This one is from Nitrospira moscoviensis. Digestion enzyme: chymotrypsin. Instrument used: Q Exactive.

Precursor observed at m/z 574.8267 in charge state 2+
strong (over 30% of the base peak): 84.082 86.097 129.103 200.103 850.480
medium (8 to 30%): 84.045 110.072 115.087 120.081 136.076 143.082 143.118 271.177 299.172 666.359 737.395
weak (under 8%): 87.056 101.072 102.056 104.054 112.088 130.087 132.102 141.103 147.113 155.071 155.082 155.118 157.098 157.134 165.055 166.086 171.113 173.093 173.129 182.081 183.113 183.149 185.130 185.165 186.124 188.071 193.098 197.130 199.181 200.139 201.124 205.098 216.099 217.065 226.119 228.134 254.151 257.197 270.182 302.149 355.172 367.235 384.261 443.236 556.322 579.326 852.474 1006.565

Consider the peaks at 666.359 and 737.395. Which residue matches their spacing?
The match is alanine (A): gap 71.036, residue mass 71.037.

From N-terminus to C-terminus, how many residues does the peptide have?
11 amino acid residues.

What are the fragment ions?
84.045 immonium Q-NH3
86.097 immonium L/I
101.072 immonium Q
112.088 immonium R-NH3
115.087 a2
136.076 immonium Y
143.082 b2
182.081 y1
200.103 b3
228.134 AGV internal
270.182 GVL internal
271.177 a4
299.172 b4
443.236 ASQR internal
579.326 y4
666.359 y5
737.395 y6
850.480 y7
1006.565 y9

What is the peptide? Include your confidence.
* AAGVLASQRIY - 99%

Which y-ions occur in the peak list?
y1, y4, y5, y6, y7 and y9.

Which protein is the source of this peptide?
Putative Outer membrane protein TolC (NITMOv2_1475, A0A0K2GBF3), residues 112 to 122.